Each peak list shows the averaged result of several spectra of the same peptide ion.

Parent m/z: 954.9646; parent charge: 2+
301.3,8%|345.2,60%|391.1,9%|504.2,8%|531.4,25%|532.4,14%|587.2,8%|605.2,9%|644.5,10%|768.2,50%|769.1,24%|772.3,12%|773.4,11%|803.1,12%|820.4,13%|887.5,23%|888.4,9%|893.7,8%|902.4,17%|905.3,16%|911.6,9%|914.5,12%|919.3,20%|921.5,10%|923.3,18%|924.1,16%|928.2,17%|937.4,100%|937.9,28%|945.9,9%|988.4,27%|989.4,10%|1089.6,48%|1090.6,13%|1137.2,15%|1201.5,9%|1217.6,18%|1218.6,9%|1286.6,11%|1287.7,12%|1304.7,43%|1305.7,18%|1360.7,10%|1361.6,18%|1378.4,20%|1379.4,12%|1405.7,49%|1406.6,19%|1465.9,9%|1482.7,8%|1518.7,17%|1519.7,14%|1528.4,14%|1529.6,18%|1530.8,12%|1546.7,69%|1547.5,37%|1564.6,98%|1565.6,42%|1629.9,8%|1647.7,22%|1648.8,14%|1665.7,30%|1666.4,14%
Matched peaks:
  345.2 y3+ +TPK
  531.4 y5+ +SV
  644.5 y6+ +L
  772.3 y7+ +Q
  887.5 y8+ +D
  988.4 y9+ +T
  1089.6 y10+ +T
  1217.6 y11+ +Q
  1304.7 y12+ +S
  1405.7 y13+ +T
  1518.7 y14+ +L
  391.1 b3+ +M[Oxidation]NE
  504.2 b4+ +L
  605.2 b5+ +T
  820.4 b7+ +SQ
  921.5 b8+ +T
  1378.4 b12+
  1564.6 b14+ +SV
  1665.7 b15+ +T
  1286.6 y12-H2O+
  1287.7 y12-NH3+
  1629.9 y15-H2O+
  587.2 b5-H2O+
  803.1 b7-NH3+
  1360.7 b12-H2O+
  1361.6 b12-NH3+
  1546.7 b14-H2O+
  1647.7 y15+ or b15-H2O+
  945.9 p-H2O++
  888.4 y8+ M+1
  989.4 y9+ M+1
  1090.6 y10+ M+1
  1218.6 y11+ M+1
  1305.7 y12+ M+1
  1379.4 b12+ M+1
  1406.6 y13+ M+1
  1519.7 y14+ M+1
  1547.5 b14-H2O+ M+1
  1565.6 b14+ M+1
Best hit: M[Oxidation]NELTSQTTDQLSVTPK
Probability: 99%
Alternatives: n/a
Mods: oxidation on M1 | Molecular formula: C78H133N21O32S | Monoisotopic mass: 1907.9146 Da | Protein match: Ribosomal protein arginine N-methyltransferase rmt3 (rmt3, O13648) | Location: 196-212 | Protein's organism: Schizosaccharomyces pombe | Order not shown by the fragments: M1-E3, S13-V14, P16-K17

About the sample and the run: The sample was taken from Schizosaccharomyces pombe. Frag. method: CID. Fragment m/z values are accurate only to about 0.5.